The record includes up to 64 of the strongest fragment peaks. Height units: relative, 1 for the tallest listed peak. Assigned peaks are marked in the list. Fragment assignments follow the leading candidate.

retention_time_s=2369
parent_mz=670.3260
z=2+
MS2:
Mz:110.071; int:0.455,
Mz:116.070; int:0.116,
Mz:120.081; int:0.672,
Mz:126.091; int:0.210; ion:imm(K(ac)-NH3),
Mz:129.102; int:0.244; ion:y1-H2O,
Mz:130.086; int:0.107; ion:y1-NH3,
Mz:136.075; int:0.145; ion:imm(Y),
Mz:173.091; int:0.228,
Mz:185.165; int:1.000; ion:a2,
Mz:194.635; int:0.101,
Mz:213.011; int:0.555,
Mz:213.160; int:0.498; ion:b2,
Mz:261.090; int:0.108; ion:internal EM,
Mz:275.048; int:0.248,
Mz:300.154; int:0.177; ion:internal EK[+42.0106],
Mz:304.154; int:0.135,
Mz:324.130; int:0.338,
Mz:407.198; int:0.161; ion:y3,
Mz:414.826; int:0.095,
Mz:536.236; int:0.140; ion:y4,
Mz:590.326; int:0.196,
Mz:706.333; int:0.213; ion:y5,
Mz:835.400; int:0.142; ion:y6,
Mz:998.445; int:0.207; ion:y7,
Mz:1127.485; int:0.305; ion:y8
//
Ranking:
- IVEYEK[+42.0106]EMEK 99%
PTMs: acetylation on K6
Theoretical neutral mass: 1338.6377 Da
Matched intensity: 54%
Bonds covered: 6 of 9
Protein: ATP synthase peripheral stalk subunit d, mitochondrial (ATP5PD, O75947)
Species: Homo sapiens
Measured neutral mass: 1338.637 Da
Order not shown by the fragments: I1-V2, M8-K10

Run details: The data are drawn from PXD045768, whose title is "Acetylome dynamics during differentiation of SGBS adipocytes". The sample was prepared from Homo sapiens. Sample details: strain: SGBS; material: differentiating adipocytes (cells); treatment: adipogenic differentiation; extract: acetyl-lysine immunoaffinity enriched peptides. The sample was digested using trypsin. MS/MS acquired on Q Exactive HF.